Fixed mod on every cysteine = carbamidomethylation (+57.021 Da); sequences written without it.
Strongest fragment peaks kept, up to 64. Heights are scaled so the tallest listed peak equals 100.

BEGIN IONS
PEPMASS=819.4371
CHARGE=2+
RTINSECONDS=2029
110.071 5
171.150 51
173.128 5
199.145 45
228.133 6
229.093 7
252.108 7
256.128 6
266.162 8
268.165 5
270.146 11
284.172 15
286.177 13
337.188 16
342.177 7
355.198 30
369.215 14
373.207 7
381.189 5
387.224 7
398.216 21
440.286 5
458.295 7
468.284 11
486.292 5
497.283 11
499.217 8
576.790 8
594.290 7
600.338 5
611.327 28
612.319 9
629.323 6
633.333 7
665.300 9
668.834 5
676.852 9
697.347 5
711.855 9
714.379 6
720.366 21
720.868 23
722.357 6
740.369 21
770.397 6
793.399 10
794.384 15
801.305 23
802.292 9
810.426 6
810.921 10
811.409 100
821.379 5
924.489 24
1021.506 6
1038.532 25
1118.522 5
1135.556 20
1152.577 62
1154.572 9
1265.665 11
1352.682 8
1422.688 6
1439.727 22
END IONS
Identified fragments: imm. H 110.071 | a2 171.150 | b2 199.145 | internal-IN 228.133 | internal-NN 229.093 | internal-NH 252.108 | y2-H2O 266.162 | b3-H2O 268.165 | y2 284.172 | b3 286.177 | internal-INN 342.177 | b4-H2O 355.198 | b4 373.207 | y3-NH3 381.189 | internal-VSSI 387.224 | y3 398.216 | a5 458.295 | b5-H2O 468.284 | b5 486.292 | y4 497.283 | y10^2 576.790 | b6 600.338 | y5 611.327 | y11^2 633.333 | y12^2 676.852 | b7-NH3 697.347 | y13-NH3^2 711.855 | b7 714.379 | y13^2 720.366 | y13^2 M+1 720.868 | y6-H2O 722.357 | y6 740.369 | y7-H2O 793.399 | y7-NH3 794.384 | parent-H2O^2 810.426 | parent-NH3^2 810.921 | y7 811.409 | y8 924.489 | y9-NH3 1021.506 | y9 1038.532 | y10-NH3 1135.556 | y10 1152.577 | y11 1265.665 | y12 1352.682 | y13-NH3 1422.688 | y13 1439.727
Best candidate: VVSSINNIAENVNHK (99%)
Modified residues: none
Molecular formula: C69H116N22O24
Matched intensity: 83%
Species: Homo sapiens
Measured neutral mass: 1636.860 Da
Order taken from the database: H14-K15

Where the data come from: Species of origin: Homo sapiens. Precursors were fragmented using HCD.